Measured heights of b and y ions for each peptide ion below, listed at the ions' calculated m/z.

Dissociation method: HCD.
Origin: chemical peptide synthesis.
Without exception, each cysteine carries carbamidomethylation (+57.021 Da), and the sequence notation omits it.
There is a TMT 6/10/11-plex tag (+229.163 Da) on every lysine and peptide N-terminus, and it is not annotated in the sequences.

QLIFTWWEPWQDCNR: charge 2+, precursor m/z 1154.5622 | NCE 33
584.397: 999 [b3], 471.313: 979 [b2], 975.410: 969 [y7], 358.229: 889 [b1], 449.193: 699 [y3],
731.465: 519 [b4], 832.513: 480 [b5], 1333.714: 330 [b8], 1290.532: 310 [y9], 1018.592: 230 [b6],
1104.453: 230 [y8], 1476.611: 180 [y10], 1204.672: 160 [b7], 1577.659: 150 [y11], 175.119: 130 [y1],
1724.727: 130 [y12], 564.219: 120 [y4], 692.278: 80 [y5], 289.162: 40 [y2], 878.357: 40 [y6],
1837.812: 40 [y13], 1859.932: 40 [b12], 1950.896: 40 [y14]

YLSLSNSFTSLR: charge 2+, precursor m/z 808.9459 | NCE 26
393.234: 999 [b1], 506.318: 729 [b2], 1224.658: 709 [y11], 175.119: 659 [y1], 1111.574: 659 [y10],
593.350: 350 [b3], 706.434: 350 [b4], 911.458: 340 [y8], 793.466: 270 [b5], 1024.542: 250 [y9],
994.541: 160 [b7], 1141.609: 150 [b8], 824.426: 130 [y7], 907.509: 130 [b6], 1329.689: 120 [b10],
375.235: 90 [y3], 710.383: 90 [y6], 288.203: 60 [y2], 623.351: 60 [y5], 476.283: 50 [y4]

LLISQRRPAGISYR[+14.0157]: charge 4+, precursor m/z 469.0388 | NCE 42
343.254: 999 [b1], 456.338: 989 [b2], 439.230: 569 [y3], 189.135: 490 [y1], 777.425: 310 [y7],
609.336: 220 [y5], 569.422: 170 [b3], 680.373: 130 [y6], 352.198: 120 [y2], 470.811: 90 [b6^2+],
510.967: 80 [y13^3+], 552.314: 80 [y4], 467.267: 70 [y8^2+], 441.280: 60 [b10^3+], 507.986: 60 [b12^3+],
656.454: 40 [b4], 389.216: 30 [y7^2+], 784.513: 30 [b5], 366.243: 20 [b7^3+], 765.947: 20 [y13^2+]

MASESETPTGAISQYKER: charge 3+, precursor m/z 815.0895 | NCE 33
739.912: 999 [y11^2+], 790.436: 692 [y12^2+], 965.445: 692 [b7], 864.397: 538 [b6], 175.119: 461 [y1],
1039.573: 384 [y6], 1135.075: 359 [b17^2+], 1006.510: 307 [y16^2+], 1042.029: 307 [y17^2+], 361.211: 282 [b1],
432.248: 256 [b2], 962.994: 205 [y15^2+], 519.280: 179 [b3], 520.290: 179 [y6^2+], 648.322: 179 [b4],
898.473: 179 [y14^2+], 612.351: 128 [y8^2+], 735.354: 128 [b5], 1478.816: 128 [y11], 640.862: 102 [y9^2+],
854.957: 102 [y13^2+]

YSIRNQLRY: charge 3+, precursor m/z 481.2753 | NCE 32
480.266: 999 [b2], 496.280: 649 [b6^2+], 693.368: 529 [y5], 593.350: 420 [b3], 552.822: 410 [b7^2+],
375.229: 310 [b4^2+], 579.325: 210 [y4], 432.250: 200 [b5^2+], 525.296: 200 [y8^2+], 338.182: 180 [y2],
481.780: 180 [y7^2+], 182.081: 170 [y1], 393.234: 150 [b1], 451.266: 150 [y3]

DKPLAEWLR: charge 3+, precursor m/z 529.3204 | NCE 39
556.839: 999 [b6^2+], 175.119: 829 [y1], 345.197: 360 [b1], 621.382: 320 [y8^2+], 351.731: 310 [b2^2+],
492.318: 290 [b5^2+], 649.879: 240 [b7^2+], 474.282: 220 [y3], 456.800: 180 [b4^2+], 884.499: 140 [y7],
706.421: 100 [b8^2+], 674.362: 60 [y5], 288.203: 50 [y2], 400.258: 40 [b3^2+], 603.325: 30 [y4],
787.446: 30 [y6], 1112.672: 30 [b6], 702.455: 20 [b2]

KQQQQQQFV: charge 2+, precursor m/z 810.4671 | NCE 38
614.364: 999 [b6^2+], 678.393: 859 [b7^2+], 550.335: 679 [b5^2+], 486.306: 300 [b4^2+], 587.428: 170 [b1],
971.604: 140 [b4], 1099.662: 140 [b5], 751.928: 120 [b8^2+], 843.545: 120 [b3], 715.487: 100 [b2],
265.155: 90 [y2], 1227.721: 90 [b6], 118.086: 50 [y1], 1355.780: 20 [b7]

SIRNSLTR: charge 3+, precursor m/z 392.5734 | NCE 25
175.119: 999 [y1], 501.301: 999 [b7^2+], 293.697: 555 [b3^2+], 476.283: 555 [y4], 590.326: 555 [y5],
276.167: 444 [y2], 450.777: 444 [b6^2+], 389.251: 333 [y3], 430.286: 333 [b2], 350.719: 222 [b4^2+],
394.235: 222 [b5^2+], 317.202: 111 [b1]

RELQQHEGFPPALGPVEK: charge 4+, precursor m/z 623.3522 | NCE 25
895.481: 999 [b14^2+], 351.223: 869 [y4^2+], 866.970: 629 [b13^2+], 810.428: 579 [b12^2+], 505.318: 480 [y2],
379.734: 410 [y5^2+], 677.857: 400 [b9^2+], 701.440: 370 [y4], 540.621: 340 [b12^3+], 597.323: 270 [b14^3+],
758.461: 270 [y5], 376.276: 210 [y1], 484.591: 180 [b10^3+], 867.972: 180 [y14^2+], 604.387: 160 [y3],
578.316: 100 [b13^3+], 436.276: 90 [y6^2+], 452.240: 80 [b9^3+], 568.847: 70 [y9^2+], 726.383: 70 [b10^2+],
1354.707: 60 [b9], 578.984: 40 [y14^3+], 516.942: 30 [b11^3+], 871.545: 30 [y6], 575.812: 20 [b7^2+],
662.697: 20 [b16^3+], 705.711: 20 [b17^3+], 774.910: 20 [b11^2+], 942.582: 20 [y7], 1039.635: 20 [y8],
302.697: 10 [y3^2+], 511.291: 10 [b6^2+]

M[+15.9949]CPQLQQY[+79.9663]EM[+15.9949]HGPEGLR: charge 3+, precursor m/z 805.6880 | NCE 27
628.341: 999 [y6], 762.348: 729 [b4], 175.119: 490 [y1], 345.224: 480 [y3], 571.320: 480 [y5],
875.432: 450 [b5], 765.400: 400 [y7], 894.361: 370 [b11^2+], 1003.490: 370 [b6], 383.204: 310 [y7^2+],
537.236: 280 [b2], 922.872: 220 [b12^2+], 827.358: 200 [y13^2+], 1035.920: 190 [b14^2+], 456.721: 180 [y8^2+],
706.787: 180 [y11^2+], 642.758: 170 [y10^2+], 891.387: 170 [y14^2+], 1120.973: 170 [b16^2+], 912.436: 160 [y8],
770.816: 150 [y12^2+], 1041.478: 150 [y9], 1284.508: 150 [y10], 521.243: 140 [y9^2+], 939.914: 120 [y15^2+],
1131.549: 120 [b7], 1412.566: 110 [y11], 377.206: 80 [b1]